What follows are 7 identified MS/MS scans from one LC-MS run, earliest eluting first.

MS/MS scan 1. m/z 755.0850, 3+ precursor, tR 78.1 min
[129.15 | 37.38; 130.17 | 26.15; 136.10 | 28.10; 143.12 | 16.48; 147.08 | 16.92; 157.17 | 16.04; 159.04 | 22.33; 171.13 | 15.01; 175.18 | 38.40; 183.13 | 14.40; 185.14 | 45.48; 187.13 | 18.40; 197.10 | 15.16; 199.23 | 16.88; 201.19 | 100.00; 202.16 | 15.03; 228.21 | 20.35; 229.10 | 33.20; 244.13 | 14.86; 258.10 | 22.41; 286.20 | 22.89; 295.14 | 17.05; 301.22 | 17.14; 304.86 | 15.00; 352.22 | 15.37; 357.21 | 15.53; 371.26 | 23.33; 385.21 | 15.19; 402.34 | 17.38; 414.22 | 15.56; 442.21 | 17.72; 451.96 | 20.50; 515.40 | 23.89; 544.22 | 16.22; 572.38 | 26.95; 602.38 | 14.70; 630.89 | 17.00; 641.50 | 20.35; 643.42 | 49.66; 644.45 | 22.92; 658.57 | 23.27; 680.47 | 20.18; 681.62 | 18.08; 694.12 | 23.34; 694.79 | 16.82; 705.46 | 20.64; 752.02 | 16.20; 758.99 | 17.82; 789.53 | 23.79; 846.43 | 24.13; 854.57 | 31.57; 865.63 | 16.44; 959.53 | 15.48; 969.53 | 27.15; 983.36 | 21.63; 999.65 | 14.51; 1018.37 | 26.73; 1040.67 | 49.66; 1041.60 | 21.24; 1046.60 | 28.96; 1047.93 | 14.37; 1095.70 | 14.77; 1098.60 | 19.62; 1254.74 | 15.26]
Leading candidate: DIETNLHTLKVDQLAAVNLR (fairly high)
Modifications: none | Formula: C98H167N29O32 | Monoisotopic mass: 2262.2332 Da | Mass error: -0.0 ppm | Protein match: Oxidoreductase YdbC (MSMEG_2475, A0QV76)
Assignments:
[129.15 | 37.38 (?); 130.17 | 26.15 (?); 136.10 | 28.10 (?); 143.12 | 16.48 (?); 147.08 | 16.92 (?); 157.17 | 16.04 (y1-18); 159.04 | 22.33 (?); 171.13 | 15.01 (?); 175.18 | 38.40 (y1); 183.13 | 14.40 (?); 185.14 | 45.48 (?); 187.13 | 18.40 (?); 197.10 | 15.16 (?); 199.23 | 16.88 (?); 201.19 | 100.00 (a2); 202.16 | 15.03 (?); 228.21 | 20.35 (?); 229.10 | 33.20 (b2); 244.13 | 14.86 (?); 258.10 | 22.41 (?); 286.20 | 22.89 (?); 295.14 | 17.05 (?); 301.22 | 17.14 (?); 304.86 | 15.00 (?); 352.22 | 15.37 (?); 357.21 | 15.53 (?); 371.26 | 23.33 (?); 385.21 | 15.19 (y3-17); 402.34 | 17.38 (y3); 414.22 | 15.56 (?); 442.21 | 17.72 (?); 451.96 | 20.50 (?); 515.40 | 23.89 (?); 544.22 | 16.22 (?); 572.38 | 26.95 (y5); 602.38 | 14.70 (?); 630.89 | 17.00 (?); 641.50 | 20.35 (?); 643.42 | 49.66 (y6); 644.45 | 22.92 (y6 isotope); 658.57 | 23.27 (?); 680.47 | 20.18 (?); 681.62 | 18.08 (?); 694.12 | 23.34 (?); 694.79 | 16.82 (?); 705.46 | 20.64 (?); 752.02 | 16.20 (?); 758.99 | 17.82 (?); 789.53 | 23.79 (y14^2); 846.43 | 24.13 (b15^2 or y15^2); 854.57 | 31.57 (?); 865.63 | 16.44 (?); 959.53 | 15.48 (?); 969.53 | 27.15 (?); 983.36 | 21.63 (?); 999.65 | 14.51 (y9); 1018.37 | 26.73 (y18^2); 1040.67 | 49.66 (?); 1041.60 | 21.24 (?); 1046.60 | 28.96 (?); 1047.93 | 14.37 (?); 1095.70 | 14.77 (?); 1098.60 | 19.62 (y10); 1254.74 | 15.26 (?)]

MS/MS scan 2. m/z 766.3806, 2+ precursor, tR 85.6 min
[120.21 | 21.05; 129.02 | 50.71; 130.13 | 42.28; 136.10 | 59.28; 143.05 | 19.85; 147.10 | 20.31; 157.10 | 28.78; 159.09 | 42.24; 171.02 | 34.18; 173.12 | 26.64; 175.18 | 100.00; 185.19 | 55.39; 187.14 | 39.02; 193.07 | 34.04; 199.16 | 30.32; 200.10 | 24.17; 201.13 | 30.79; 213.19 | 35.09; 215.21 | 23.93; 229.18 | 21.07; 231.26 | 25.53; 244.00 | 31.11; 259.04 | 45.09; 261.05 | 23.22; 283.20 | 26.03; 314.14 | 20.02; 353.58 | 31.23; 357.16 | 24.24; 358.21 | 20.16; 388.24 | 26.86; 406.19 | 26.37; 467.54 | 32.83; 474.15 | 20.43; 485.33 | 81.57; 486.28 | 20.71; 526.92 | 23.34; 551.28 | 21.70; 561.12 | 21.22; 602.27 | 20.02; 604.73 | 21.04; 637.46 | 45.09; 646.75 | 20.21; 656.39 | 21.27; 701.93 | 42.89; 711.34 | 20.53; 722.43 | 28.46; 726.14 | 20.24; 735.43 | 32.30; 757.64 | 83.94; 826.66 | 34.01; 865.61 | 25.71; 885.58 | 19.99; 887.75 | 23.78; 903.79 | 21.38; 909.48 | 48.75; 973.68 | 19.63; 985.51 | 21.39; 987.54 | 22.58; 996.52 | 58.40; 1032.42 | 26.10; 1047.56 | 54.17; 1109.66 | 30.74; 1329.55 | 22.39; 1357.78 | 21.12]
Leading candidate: EEFLSGLRDYFR (fairly high)
Modifications: none | Formula: C70H102N18O21 | Monoisotopic mass: 1530.7467 Da | Mass error: -0.0 ppm | Protein match: Aminopeptidase N (MSMEI_4573, I7FI17)
Assignments:
[120.21 | 21.05 (F immonium); 129.02 | 50.71 (?); 130.13 | 42.28 (?); 136.10 | 59.28 (Y immonium); 143.05 | 19.85 (?); 147.10 | 20.31 (?); 157.10 | 28.78 (y1-18); 159.09 | 42.24 (?); 171.02 | 34.18 (?); 173.12 | 26.64 (?); 175.18 | 100.00 (y1); 185.19 | 55.39 (?); 187.14 | 39.02 (?); 193.07 | 34.04 (?); 199.16 | 30.32 (?); 200.10 | 24.17 (?); 201.13 | 30.79 (?); 213.19 | 35.09 (?); 215.21 | 23.93 (?); 229.18 | 21.07 (?); 231.26 | 25.53 (a2); 244.00 | 31.11 (?); 259.04 | 45.09 (b2); 261.05 | 23.22 (?); 283.20 | 26.03 (?); 314.14 | 20.02 (?); 353.58 | 31.23 (?); 357.16 | 24.24 (?); 358.21 | 20.16 (?); 388.24 | 26.86 (b3-18); 406.19 | 26.37 (b3); 467.54 | 32.83 (?); 474.15 | 20.43 (?); 485.33 | 81.57 (y3); 486.28 | 20.71 (y3 isotope); 526.92 | 23.34 (?); 551.28 | 21.70 (?); 561.12 | 21.22 (?); 602.27 | 20.02 (?); 604.73 | 21.04 (?); 637.46 | 45.09 (y10^2); 646.75 | 20.21 (?); 656.39 | 21.27 (?); 701.93 | 42.89 (y11^2); 711.34 | 20.53 (?); 722.43 | 28.46 (?); 726.14 | 20.24 (?); 735.43 | 32.30 (?); 757.64 | 83.94 (prec-18^2); 826.66 | 34.01 (?); 865.61 | 25.71 (?); 885.58 | 19.99 (?); 887.75 | 23.78 (?); 903.79 | 21.38 (?); 909.48 | 48.75 (?); 973.68 | 19.63 (?); 985.51 | 21.39 (?); 987.54 | 22.58 (?); 996.52 | 58.40 (?); 1032.42 | 26.10 (?); 1047.56 | 54.17 (b9); 1109.66 | 30.74 (?); 1329.55 | 22.39 (?); 1357.78 | 21.12 (b11)]

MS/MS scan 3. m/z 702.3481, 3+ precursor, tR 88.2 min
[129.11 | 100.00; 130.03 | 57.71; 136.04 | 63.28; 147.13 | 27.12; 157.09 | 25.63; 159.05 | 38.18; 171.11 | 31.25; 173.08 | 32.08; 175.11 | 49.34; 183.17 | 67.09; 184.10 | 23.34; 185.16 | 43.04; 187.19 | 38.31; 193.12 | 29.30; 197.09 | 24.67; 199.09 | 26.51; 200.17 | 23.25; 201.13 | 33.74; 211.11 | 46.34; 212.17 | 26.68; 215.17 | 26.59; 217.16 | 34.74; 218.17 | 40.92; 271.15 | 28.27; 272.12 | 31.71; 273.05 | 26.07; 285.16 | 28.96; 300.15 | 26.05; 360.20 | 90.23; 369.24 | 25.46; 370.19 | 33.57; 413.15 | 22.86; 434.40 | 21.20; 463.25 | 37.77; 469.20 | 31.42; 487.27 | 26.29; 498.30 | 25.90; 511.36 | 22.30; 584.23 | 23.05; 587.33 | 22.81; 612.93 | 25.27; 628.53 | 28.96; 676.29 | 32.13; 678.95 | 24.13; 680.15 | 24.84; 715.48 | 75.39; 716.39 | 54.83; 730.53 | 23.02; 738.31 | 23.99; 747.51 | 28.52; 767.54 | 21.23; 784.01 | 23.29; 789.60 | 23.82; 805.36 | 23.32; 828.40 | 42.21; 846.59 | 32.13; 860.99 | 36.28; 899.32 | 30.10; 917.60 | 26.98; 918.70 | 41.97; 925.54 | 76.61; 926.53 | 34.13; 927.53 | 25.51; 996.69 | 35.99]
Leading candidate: ATNTVNYSSELPLAQGVHFG (fairly high)
Modifications: none | Formula: C93H141N25O31 | Monoisotopic mass: 2104.0225 Da | Mass error: -0.0 ppm | Protein match: aldehyde dehydrogenase (NAD(+)) (pcd, I7G4T8)
Assignments:
[129.11 | 100.00 (?); 130.03 | 57.71 (?); 136.04 | 63.28 (Y immonium); 147.13 | 27.12 (?); 157.09 | 25.63 (?); 159.05 | 38.18 (?); 171.11 | 31.25 (?); 173.08 | 32.08 (b2); 175.11 | 49.34 (?); 183.17 | 67.09 (?); 184.10 | 23.34 (?); 185.16 | 43.04 (?); 187.19 | 38.31 (?); 193.12 | 29.30 (?); 197.09 | 24.67 (?); 199.09 | 26.51 (?); 200.17 | 23.25 (?); 201.13 | 33.74 (?); 211.11 | 46.34 (?); 212.17 | 26.68 (?); 215.17 | 26.59 (?); 217.16 | 34.74 (?); 218.17 | 40.92 (?); 271.15 | 28.27 (?); 272.12 | 31.71 (?); 273.05 | 26.07 (?); 285.16 | 28.96 (?); 300.15 | 26.05 (?); 360.20 | 90.23 (y3); 369.24 | 25.46 (?); 370.19 | 33.57 (?); 413.15 | 22.86 (?); 434.40 | 21.20 (?); 463.25 | 37.77 (?); 469.20 | 31.42 (?); 487.27 | 26.29 (b5); 498.30 | 25.90 (y5-18); 511.36 | 22.30 (?); 584.23 | 23.05 (y11^2 or b6-17); 587.33 | 22.81 (?); 612.93 | 25.27 (?); 628.53 | 28.96 (?); 676.29 | 32.13 (?); 678.95 | 24.13 (?); 680.15 | 24.84 (?); 715.48 | 75.39 (y7); 716.39 | 54.83 (?); 730.53 | 23.02 (?); 738.31 | 23.99 (?); 747.51 | 28.52 (?); 767.54 | 21.23 (?); 784.01 | 23.29 (?); 789.60 | 23.82 (?); 805.36 | 23.32 (?); 828.40 | 42.21 (y8); 846.59 | 32.13 (?); 860.99 | 36.28 (?); 899.32 | 30.10 (?); 917.60 | 26.98 (?); 918.70 | 41.97 (?); 925.54 | 76.61 (y9); 926.53 | 34.13 (y9 isotope); 927.53 | 25.51 (?); 996.69 | 35.99 (?)]

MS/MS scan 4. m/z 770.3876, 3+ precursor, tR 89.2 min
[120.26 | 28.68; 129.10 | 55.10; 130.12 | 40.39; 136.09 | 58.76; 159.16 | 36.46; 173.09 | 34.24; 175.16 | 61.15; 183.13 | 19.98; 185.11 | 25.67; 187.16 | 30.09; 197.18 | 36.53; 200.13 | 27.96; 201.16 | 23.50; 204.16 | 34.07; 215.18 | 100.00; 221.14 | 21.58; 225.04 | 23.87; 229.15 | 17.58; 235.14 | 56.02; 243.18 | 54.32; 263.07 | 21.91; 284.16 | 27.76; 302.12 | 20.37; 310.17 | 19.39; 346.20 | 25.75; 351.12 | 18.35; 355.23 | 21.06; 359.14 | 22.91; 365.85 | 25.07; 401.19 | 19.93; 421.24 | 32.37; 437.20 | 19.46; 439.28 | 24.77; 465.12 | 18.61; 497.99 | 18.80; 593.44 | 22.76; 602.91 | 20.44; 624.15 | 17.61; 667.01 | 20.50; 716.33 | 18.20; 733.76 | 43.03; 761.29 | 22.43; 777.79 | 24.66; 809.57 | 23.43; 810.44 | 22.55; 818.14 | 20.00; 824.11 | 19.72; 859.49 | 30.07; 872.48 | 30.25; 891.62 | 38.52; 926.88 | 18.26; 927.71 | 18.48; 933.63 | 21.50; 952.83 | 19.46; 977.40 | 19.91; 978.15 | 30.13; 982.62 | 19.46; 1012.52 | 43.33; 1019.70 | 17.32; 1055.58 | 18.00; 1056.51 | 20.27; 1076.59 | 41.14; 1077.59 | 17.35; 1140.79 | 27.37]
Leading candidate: ELLTAYADDIKGM[+15.9949]SPVEWVR (high)
Modifications: oxidation on M13 | Formula: C103H161N25O33S | Monoisotopic mass: 2308.1409 Da | Mass error: +0.0 ppm | Protein match: acyl-CoA oxidase (MSMEG_4474, A0R0Q9)
Assignments:
[120.26 | 28.68 (?); 129.10 | 55.10 (?); 130.12 | 40.39 (?); 136.09 | 58.76 (Y immonium); 159.16 | 36.46 (W immonium); 173.09 | 34.24 (?); 175.16 | 61.15 (y1); 183.13 | 19.98 (?); 185.11 | 25.67 (?); 187.16 | 30.09 (?); 197.18 | 36.53 (?); 200.13 | 27.96 (?); 201.16 | 23.50 (?); 204.16 | 34.07 (?); 215.18 | 100.00 (a2); 221.14 | 21.58 (?); 225.04 | 23.87 (?); 229.15 | 17.58 (?); 235.14 | 56.02 (?); 243.18 | 54.32 (b2); 263.07 | 21.91 (?); 284.16 | 27.76 (?); 302.12 | 20.37 (?); 310.17 | 19.39 (?); 346.20 | 25.75 (?); 351.12 | 18.35 (?); 355.23 | 21.06 (?); 359.14 | 22.91 (?); 365.85 | 25.07 (?); 401.19 | 19.93 (?); 421.24 | 32.37 (?); 437.20 | 19.46 (?); 439.28 | 24.77 (b4-18 or b8^2); 465.12 | 18.61 (?); 497.99 | 18.80 (?); 593.44 | 22.76 (?); 602.91 | 20.44 (y10^2); 624.15 | 17.61 (?); 667.01 | 20.50 (?); 716.33 | 18.20 (?); 733.76 | 43.03 (?); 761.29 | 22.43 (?); 777.79 | 24.66 (?); 809.57 | 23.43 (?); 810.44 | 22.55 (?); 818.14 | 20.00 (?); 824.11 | 19.72 (?); 859.49 | 30.07 (b8-18); 872.48 | 30.25 (y7); 891.62 | 38.52 (y15^2); 926.88 | 18.26 (y16^2); 927.71 | 18.48 (?); 933.63 | 21.50 (?); 952.83 | 19.46 (?); 977.40 | 19.91 (y17^2); 978.15 | 30.13 (?); 982.62 | 19.46 (?); 1012.52 | 43.33 (?); 1019.70 | 17.32 (y8); 1055.58 | 18.00 (?); 1056.51 | 20.27 (?); 1076.59 | 41.14 (y9); 1077.59 | 17.35 (y9 isotope); 1140.79 | 27.37 (?)]

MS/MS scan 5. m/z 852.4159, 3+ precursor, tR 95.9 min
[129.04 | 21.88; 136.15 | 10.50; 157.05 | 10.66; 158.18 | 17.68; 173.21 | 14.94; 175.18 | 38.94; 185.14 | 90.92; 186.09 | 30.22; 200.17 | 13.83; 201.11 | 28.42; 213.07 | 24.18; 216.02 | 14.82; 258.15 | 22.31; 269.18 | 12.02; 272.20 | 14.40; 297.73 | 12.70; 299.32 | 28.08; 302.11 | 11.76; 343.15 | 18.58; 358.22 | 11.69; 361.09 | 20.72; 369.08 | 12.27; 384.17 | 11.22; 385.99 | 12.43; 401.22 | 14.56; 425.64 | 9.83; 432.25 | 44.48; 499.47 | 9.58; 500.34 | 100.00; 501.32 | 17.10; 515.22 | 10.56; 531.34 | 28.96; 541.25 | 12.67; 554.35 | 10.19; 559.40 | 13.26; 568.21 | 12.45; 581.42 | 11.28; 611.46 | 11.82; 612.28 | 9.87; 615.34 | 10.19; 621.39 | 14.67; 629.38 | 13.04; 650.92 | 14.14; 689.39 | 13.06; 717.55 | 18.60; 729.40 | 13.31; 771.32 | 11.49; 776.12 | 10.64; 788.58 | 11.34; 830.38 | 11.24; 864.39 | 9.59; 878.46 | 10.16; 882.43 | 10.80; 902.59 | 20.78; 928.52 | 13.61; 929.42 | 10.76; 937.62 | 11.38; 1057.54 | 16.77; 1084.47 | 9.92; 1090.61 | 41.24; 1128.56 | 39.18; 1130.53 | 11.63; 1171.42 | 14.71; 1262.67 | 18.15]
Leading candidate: NAINSSVSQAVGDALAEAQNDPEVR (fairly high)
Modifications: none | Formula: C104H171N33O42 | Monoisotopic mass: 2554.2259 Da | Mass error: -0.0 ppm
Assignments:
[129.04 | 21.88 (?); 136.15 | 10.50 (?); 157.05 | 10.66 (?); 158.18 | 17.68 (a2 or y1-17); 173.21 | 14.94 (?); 175.18 | 38.94 (y1); 185.14 | 90.92 (?); 186.09 | 30.22 (?); 200.17 | 13.83 (?); 201.11 | 28.42 (?); 213.07 | 24.18 (?); 216.02 | 14.82 (?); 258.15 | 22.31 (?); 269.18 | 12.02 (?); 272.20 | 14.40 (?); 297.73 | 12.70 (?); 299.32 | 28.08 (b3); 302.11 | 11.76 (?); 343.15 | 18.58 (?); 358.22 | 11.69 (?); 361.09 | 20.72 (?); 369.08 | 12.27 (?); 384.17 | 11.22 (?); 385.99 | 12.43 (?); 401.22 | 14.56 (?); 425.64 | 9.83 (?); 432.25 | 44.48 (?); 499.47 | 9.58 (?); 500.34 | 100.00 (y4 or b5); 501.32 | 17.10 (?); 515.22 | 10.56 (?); 531.34 | 28.96 (?); 541.25 | 12.67 (?); 554.35 | 10.19 (?); 559.40 | 13.26 (?); 568.21 | 12.45 (?); 581.42 | 11.28 (?); 611.46 | 11.82 (?); 612.28 | 9.87 (?); 615.34 | 10.19 (y5); 621.39 | 14.67 (y11^2); 629.38 | 13.04 (?); 650.92 | 14.14 (?); 689.39 | 13.06 (?); 717.55 | 18.60 (?); 729.40 | 13.31 (y6); 771.32 | 11.49 (?); 776.12 | 10.64 (?); 788.58 | 11.34 (?); 830.38 | 11.24 (?); 864.39 | 9.59 (?); 878.46 | 10.16 (?); 882.43 | 10.80 (?); 902.59 | 20.78 (?); 928.52 | 13.61 (y8); 929.42 | 10.76 (?); 937.62 | 11.38 (?); 1057.54 | 16.77 (y9); 1084.47 | 9.92 (?); 1090.61 | 41.24 (?); 1128.56 | 39.18 (y10); 1130.53 | 11.63 (?); 1171.42 | 14.71 (?); 1262.67 | 18.15 (?)]

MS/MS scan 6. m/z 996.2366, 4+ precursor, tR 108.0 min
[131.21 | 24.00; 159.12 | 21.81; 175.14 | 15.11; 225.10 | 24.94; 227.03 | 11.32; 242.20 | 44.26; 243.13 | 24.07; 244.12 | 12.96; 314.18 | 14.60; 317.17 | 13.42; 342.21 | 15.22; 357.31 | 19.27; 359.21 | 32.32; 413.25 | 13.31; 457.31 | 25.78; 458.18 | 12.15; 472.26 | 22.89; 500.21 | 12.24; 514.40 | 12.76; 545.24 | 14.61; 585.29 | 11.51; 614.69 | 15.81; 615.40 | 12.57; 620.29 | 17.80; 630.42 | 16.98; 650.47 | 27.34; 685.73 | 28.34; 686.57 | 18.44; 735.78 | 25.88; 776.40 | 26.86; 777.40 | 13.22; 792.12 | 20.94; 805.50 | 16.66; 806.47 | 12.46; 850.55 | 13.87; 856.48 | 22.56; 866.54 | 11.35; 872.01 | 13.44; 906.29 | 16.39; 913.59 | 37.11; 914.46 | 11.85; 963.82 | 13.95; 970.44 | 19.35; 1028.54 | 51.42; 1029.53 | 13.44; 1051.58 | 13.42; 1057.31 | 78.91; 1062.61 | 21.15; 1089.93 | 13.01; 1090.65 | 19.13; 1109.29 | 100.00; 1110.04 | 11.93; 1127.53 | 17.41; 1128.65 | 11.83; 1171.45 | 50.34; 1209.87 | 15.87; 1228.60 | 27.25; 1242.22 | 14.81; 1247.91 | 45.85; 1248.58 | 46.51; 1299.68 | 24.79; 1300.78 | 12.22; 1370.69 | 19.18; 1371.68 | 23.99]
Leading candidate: IQDDWGVSDEVMRDLVNAGAVELVAATVDHGVSSEAAR (high)
Modifications: none | Formula: C168H269N49O61S | Monoisotopic mass: 3980.9174 Da | Mass error: -0.0 ppm | Protein match: Aspartyl/glutamyl-tRNA(Asn/Gln) amidotransferase subunit B (gatB, A0QUX1)
Assignments:
[131.21 | 24.00 (?); 159.12 | 21.81 (W immonium); 175.14 | 15.11 (y1); 225.10 | 24.94 (?); 227.03 | 11.32 (?); 242.20 | 44.26 (b2); 243.13 | 24.07 (?); 244.12 | 12.96 (?); 314.18 | 14.60 (?); 317.17 | 13.42 (y3); 342.21 | 15.22 (?); 357.31 | 19.27 (b3); 359.21 | 32.32 (?); 413.25 | 13.31 (?); 457.31 | 25.78 (y9^2); 458.18 | 12.15 (?); 472.26 | 22.89 (b4); 500.21 | 12.24 (?); 514.40 | 12.76 (?); 545.24 | 14.61 (?); 585.29 | 11.51 (?); 614.69 | 15.81 (?); 615.40 | 12.57 (?); 620.29 | 17.80 (y6); 630.42 | 16.98 (?); 650.47 | 27.34 (y13^2); 685.73 | 28.34 (?); 686.57 | 18.44 (?); 735.78 | 25.88 (?); 776.40 | 26.86 (y8); 777.40 | 13.22 (y8 isotope); 792.12 | 20.94 (y16^2); 805.50 | 16.66 (?); 806.47 | 12.46 (?); 850.55 | 13.87 (?); 856.48 | 22.56 (y17^2); 866.54 | 11.35 (?); 872.01 | 13.44 (?); 906.29 | 16.39 (?); 913.59 | 37.11 (y9); 914.46 | 11.85 (y9 isotope); 963.82 | 13.95 (?); 970.44 | 19.35 (?); 1028.54 | 51.42 (y10); 1029.53 | 13.44 (y10 isotope); 1051.58 | 13.42 (?); 1057.31 | 78.91 (y31^3); 1062.61 | 21.15 (y22^2); 1089.93 | 13.01 (y32^3); 1090.65 | 19.13 (?); 1109.29 | 100.00 (y33^3); 1110.04 | 11.93 (?); 1127.53 | 17.41 (y11 or b10-18); 1128.65 | 11.83 (?); 1171.45 | 50.34 (?); 1209.87 | 15.87 (?); 1228.60 | 27.25 (y12); 1242.22 | 14.81 (?); 1247.91 | 45.85 (y36^3); 1248.58 | 46.51 (b23-18^2 or b23-17^2); 1299.68 | 24.79 (y13); 1300.78 | 12.22 (y13 isotope); 1370.69 | 19.18 (y14); 1371.68 | 23.99 (?)]

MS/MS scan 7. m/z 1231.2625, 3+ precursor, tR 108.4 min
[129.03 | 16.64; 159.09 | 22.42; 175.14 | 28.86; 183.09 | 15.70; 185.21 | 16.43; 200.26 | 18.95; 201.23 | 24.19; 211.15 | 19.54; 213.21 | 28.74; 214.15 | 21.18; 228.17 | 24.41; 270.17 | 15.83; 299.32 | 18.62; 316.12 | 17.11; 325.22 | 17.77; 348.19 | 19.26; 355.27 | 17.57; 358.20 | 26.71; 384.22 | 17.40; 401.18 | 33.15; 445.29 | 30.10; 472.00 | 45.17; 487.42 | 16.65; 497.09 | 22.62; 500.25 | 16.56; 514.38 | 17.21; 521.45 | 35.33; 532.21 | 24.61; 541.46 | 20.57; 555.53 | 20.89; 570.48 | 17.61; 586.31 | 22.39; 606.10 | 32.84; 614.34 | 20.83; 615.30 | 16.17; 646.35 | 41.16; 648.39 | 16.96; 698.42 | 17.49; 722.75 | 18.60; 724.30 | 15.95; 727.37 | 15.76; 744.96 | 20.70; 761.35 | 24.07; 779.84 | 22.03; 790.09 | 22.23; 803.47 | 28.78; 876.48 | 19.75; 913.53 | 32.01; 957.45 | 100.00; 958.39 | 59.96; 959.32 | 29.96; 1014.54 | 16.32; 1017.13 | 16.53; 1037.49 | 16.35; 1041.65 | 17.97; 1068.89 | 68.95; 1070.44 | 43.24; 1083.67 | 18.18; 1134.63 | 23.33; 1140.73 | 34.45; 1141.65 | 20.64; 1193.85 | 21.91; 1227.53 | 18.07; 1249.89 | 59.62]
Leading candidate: RVGTAEEVAGAVSFLASEDASYIAGAVIPVDGGMGMGH (fairly high)
Modifications: none | Formula: C159H251N43O54S2 | Monoisotopic mass: 3690.7658 Da | Mass error: -0.0 ppm | Protein match: 3-oxoacyl-[acyl-carrier-protein] reductase MabA (mabA, P71534)
Assignments:
[129.03 | 16.64 (?); 159.09 | 22.42 (?); 175.14 | 28.86 (?); 183.09 | 15.70 (?); 185.21 | 16.43 (?); 200.26 | 18.95 (?); 201.23 | 24.19 (y4^2); 211.15 | 19.54 (?); 213.21 | 28.74 (y2); 214.15 | 21.18 (?); 228.17 | 24.41 (a2); 270.17 | 15.83 (?); 299.32 | 18.62 (?); 316.12 | 17.11 (?); 325.22 | 17.77 (?); 348.19 | 19.26 (?); 355.27 | 17.57 (?); 358.20 | 26.71 (?); 384.22 | 17.40 (?); 401.18 | 33.15 (y4); 445.29 | 30.10 (?); 472.00 | 45.17 (?); 487.42 | 16.65 (?); 497.09 | 22.62 (?); 500.25 | 16.56 (?); 514.38 | 17.21 (?); 521.45 | 35.33 (b11^2); 532.21 | 24.61 (y5); 541.46 | 20.57 (?); 555.53 | 20.89 (?); 570.48 | 17.61 (?); 586.31 | 22.39 (?); 606.10 | 32.84 (?); 614.34 | 20.83 (b6); 615.30 | 16.17 (?); 646.35 | 41.16 (y7); 648.39 | 16.96 (?); 698.42 | 17.49 (?); 722.75 | 18.60 (?); 724.30 | 15.95 (?); 727.37 | 15.76 (?); 744.96 | 20.70 (?); 761.35 | 24.07 (y8); 779.84 | 22.03 (?); 790.09 | 22.23 (?); 803.47 | 28.78 (?); 876.48 | 19.75 (?); 913.53 | 32.01 (b9); 957.45 | 100.00 (y10); 958.39 | 59.96 (y10 isotope); 959.32 | 29.96 (?); 1014.54 | 16.32 (?); 1017.13 | 16.53 (?); 1037.49 | 16.35 (?); 1041.65 | 17.97 (b11); 1068.89 | 68.95 (?); 1070.44 | 43.24 (y11); 1083.67 | 18.18 (?); 1134.63 | 23.33 (?); 1140.73 | 34.45 (b12); 1141.65 | 20.64 (b12 isotope); 1193.85 | 21.91 (?); 1227.53 | 18.07 (?); 1249.89 | 59.62 (?)]

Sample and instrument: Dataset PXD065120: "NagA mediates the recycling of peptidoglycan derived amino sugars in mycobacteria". The sample was taken from Mycolicibacterium smegmatis. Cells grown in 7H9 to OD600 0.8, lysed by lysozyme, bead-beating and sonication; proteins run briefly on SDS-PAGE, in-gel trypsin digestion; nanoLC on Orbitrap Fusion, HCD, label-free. Sample details: material: whole cells; medium: Middlebrook 7H9; time: mid-exponential phase (OD600 0.8); genotype: wild type. The proteins were cleaved with trypsin. The data come from Orbitrap Fusion. MS2 resolution: low (0.5 m/z tolerance).